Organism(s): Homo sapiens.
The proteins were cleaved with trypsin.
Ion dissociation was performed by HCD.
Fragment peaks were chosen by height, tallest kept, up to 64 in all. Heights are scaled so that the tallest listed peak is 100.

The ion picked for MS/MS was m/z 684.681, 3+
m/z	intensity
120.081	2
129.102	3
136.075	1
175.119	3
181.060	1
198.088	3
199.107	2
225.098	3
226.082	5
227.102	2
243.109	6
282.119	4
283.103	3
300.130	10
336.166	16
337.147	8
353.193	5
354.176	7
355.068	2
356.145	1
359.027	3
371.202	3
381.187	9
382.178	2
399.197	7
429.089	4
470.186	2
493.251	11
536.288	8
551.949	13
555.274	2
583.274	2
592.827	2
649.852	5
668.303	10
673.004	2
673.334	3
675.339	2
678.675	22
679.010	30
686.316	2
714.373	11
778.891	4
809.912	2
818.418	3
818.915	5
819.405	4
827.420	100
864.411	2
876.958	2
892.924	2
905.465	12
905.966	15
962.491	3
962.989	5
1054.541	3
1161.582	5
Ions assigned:
m/z 175.12: y1
m/z 493.25: y4
m/z 536.29: y9^2
m/z 592.83: y10^2
m/z 649.85: y11^2
m/z 714.37: y12^2
m/z 778.89: y13^2
m/z 827.42: y14^2
m/z 876.96: y15^2
m/z 905.47: y16^2
m/z 962.49: y17^2
m/z 243.11: b2
m/z 300.13: b3
m/z 399.20: b4
m/z 1054.54: y9-NH3
m/z 818.42: y14-H2O^2
m/z 818.92: y14-NH3^2
m/z 225.10: b2-H2O
m/z 226.08: b2-NH3
m/z 282.12: b3-H2O
m/z 283.10: b3-NH3
m/z 381.19: b4-H2O
m/z 371.20: a4
m/z 678.68: precursor-H2O^3
m/z 679.01: precursor-NH3^3
m/z 199.11: int(PE-CO)
m/z 227.10: int(PE)
m/z 356.15: int(PEE)
m/z 470.19: int(PEEN)
m/z 583.27: int(PEENL)
m/z 120.08: imm(F)
m/z 905.97: y16^2 iso1
m/z 962.99: y17^2 iso1
Best hit: QNGVPEENLPPIRN[+0.9840]GNFR (prob. 99%)
Modifications: deamidation on N14 | Formula: C88H138N28O29 | Bond coverage: 11 of 17 | From protein: RNA polymerase II-associated protein 3 (RPAP3, Q9H6T3) | Protein positions: 45-62